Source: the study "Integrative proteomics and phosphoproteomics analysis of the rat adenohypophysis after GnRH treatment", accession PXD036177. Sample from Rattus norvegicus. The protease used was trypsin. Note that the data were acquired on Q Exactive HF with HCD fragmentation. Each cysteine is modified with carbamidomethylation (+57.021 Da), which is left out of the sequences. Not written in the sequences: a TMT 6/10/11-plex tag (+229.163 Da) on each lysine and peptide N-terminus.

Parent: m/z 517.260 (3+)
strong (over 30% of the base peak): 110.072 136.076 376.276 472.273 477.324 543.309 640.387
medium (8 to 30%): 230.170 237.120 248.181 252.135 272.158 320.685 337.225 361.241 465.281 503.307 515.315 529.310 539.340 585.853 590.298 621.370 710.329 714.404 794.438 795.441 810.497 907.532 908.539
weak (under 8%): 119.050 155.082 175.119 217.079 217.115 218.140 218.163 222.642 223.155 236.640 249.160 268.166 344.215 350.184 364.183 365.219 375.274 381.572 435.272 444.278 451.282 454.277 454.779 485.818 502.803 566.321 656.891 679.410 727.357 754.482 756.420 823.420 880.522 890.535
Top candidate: not identified